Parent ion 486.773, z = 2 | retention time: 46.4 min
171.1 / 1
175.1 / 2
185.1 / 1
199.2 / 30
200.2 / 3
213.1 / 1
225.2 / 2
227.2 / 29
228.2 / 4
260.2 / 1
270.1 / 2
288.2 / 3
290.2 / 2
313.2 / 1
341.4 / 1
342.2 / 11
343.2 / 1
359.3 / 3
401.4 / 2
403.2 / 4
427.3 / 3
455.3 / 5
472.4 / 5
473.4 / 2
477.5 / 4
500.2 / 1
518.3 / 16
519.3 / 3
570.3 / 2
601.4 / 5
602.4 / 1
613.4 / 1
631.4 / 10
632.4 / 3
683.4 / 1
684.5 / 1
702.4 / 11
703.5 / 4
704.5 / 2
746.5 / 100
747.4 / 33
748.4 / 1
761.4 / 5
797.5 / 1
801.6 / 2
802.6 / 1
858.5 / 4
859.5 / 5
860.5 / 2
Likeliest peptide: IIDIDLDR
ID confidence: confident
Intensity explained: 77% | Cleavages seen: 7 of 7 | Neutral mass: 971.531 Da | Order taken from the database: none
Interpreted peaks: {"175.1": "y1+", "290.2": "y2+", "403.2": "y3+", "518.3": "y4+", "631.4": "y5+", "746.5": "y6+", "859.5": "y7+", "227.2": "b2+", "342.2": "b3+", "455.3": "b4+", "570.3": "b5+", "683.4": "b6+", "199.2": "a2+", "427.3": "a4+", "519.3": "y4+ iso1", "632.4": "y5+ iso1", "747.4": "y6+ iso1", "860.5": "y7+ iso1"}

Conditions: The material is from Cutibacterium granulosum DSM 20700. The sample was digested using trypsin. The mass spectrometer used was Orbitrap Fusion Lumos, with CID as the fragmentation method. Fragment tolerance: 0.5 m/z.